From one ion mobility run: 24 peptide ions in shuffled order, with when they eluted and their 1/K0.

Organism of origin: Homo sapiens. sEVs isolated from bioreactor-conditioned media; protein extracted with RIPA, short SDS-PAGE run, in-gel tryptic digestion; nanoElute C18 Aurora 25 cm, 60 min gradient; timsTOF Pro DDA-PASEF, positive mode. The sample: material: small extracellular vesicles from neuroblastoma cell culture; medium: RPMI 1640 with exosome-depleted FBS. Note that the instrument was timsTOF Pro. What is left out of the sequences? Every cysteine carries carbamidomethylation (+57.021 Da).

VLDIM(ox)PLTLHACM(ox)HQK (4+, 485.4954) RT 27.7 min; 1/K0 = 0.782
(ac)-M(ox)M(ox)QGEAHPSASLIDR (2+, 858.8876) RT 21.3 min; 1/K0 = 1.083
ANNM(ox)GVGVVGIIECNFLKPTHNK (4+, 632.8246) RT 42.7 min; 1/K0 = 0.886
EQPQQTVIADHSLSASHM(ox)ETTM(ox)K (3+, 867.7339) RT 16.9 min; 1/K0 = 1.029
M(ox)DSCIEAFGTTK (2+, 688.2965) RT 22.8 min; 1/K0 = 0.946
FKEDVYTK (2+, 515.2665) RT 11.9 min; 1/K0 = 0.856
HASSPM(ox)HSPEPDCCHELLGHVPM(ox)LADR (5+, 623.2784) RT 24.6 min; 1/K0 = 0.923
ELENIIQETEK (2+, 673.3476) RT 23.4 min; 1/K0 = 0.993
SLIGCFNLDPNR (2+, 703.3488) RT 39.6 min; 1/K0 = 0.973
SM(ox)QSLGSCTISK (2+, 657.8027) RT 14.2 min; 1/K0 = 0.935
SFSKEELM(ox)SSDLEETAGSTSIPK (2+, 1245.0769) RT 29.1 min; 1/K0 = 1.248
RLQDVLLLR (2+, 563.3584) RT 32.8 min; 1/K0 = 0.910
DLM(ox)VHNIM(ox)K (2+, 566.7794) RT 14.1 min; 1/K0 = 0.892
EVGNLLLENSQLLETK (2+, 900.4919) RT 44.1 min; 1/K0 = 1.158
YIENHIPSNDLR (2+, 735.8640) RT 19.7 min; 1/K0 = 0.993
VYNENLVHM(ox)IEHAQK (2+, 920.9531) RT 21.4 min; 1/K0 = 1.180
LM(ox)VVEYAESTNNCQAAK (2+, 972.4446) RT 24.3 min; 1/K0 = 1.127
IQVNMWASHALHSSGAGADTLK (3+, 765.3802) RT 29.9 min; 1/K0 = 0.964
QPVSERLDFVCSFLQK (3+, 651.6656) RT 42.7 min; 1/K0 = 0.849
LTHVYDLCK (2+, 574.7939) RT 17.1 min; 1/K0 = 0.908
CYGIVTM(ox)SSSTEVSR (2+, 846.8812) RT 21.6 min; 1/K0 = 1.035
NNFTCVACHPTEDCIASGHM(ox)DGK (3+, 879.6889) RT 19.4 min; 1/K0 = 1.027
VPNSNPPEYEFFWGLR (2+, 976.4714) RT 50.3 min; 1/K0 = 1.125
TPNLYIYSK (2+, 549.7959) RT 26.5 min; 1/K0 = 0.877